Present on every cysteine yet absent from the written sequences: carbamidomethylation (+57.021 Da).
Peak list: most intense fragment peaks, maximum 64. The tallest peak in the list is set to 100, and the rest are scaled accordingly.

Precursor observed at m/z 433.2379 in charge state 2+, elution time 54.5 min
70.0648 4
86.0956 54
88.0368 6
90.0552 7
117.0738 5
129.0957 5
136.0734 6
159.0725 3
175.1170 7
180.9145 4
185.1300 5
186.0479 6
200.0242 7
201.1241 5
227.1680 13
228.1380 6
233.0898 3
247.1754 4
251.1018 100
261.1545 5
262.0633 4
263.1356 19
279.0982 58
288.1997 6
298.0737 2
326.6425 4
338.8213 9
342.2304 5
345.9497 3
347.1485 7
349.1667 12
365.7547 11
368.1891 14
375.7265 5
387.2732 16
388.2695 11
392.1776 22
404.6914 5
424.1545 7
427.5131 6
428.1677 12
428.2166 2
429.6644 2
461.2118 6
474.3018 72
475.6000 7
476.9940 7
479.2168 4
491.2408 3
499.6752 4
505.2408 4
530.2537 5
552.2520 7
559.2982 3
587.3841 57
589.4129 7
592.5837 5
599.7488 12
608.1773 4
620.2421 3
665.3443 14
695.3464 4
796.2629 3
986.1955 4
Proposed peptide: DYISVLR
Reliability: 0.90
Modifications: none
Error: -10.7 ppm
Cleavages seen: 6 of 6
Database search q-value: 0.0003
From protein: NAD(P)-dependent oxidoreductase (galE10, I3RAA0)
Matched peaks: 251.1018 = a2+ | 474.3018 = y4+ | 279.0982 = b2+ | 587.3841 = y5+ | 86.0956 = imm L/I | 392.1776 = b3+ | 387.2732 = y3+ | 175.1170 = y1+ | 136.0734 = imm Y | 461.2118 = b4-H2O+ | 288.1997 = y2+ | 375.7265 = y6++ | 201.1241 = IS internal | 479.2168 = b4+

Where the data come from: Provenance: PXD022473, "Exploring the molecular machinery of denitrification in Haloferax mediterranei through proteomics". The sample was taken from Haloferax mediterranei ATCC 33500. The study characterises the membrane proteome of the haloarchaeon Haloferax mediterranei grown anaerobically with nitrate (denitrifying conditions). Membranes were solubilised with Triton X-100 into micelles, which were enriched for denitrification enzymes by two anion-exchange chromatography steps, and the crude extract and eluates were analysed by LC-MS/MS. Sample conditions: strain: R-4 (ATCC 33500); material: membrane fraction (detergent micelles); genotype: wild type; treatment: anaerobic with 50 mM nitrate (denitrifying); time: 6 days anaerobic incubation; medium: 20% salt water with 0.5% yeast extract; extract: Triton X-100 solubilised membrane proteins; method: reversed-phase peptide LC, positive ESI QTOF, Auto MS/MS. Enzyme: trypsin. The method of fragmentation was CID.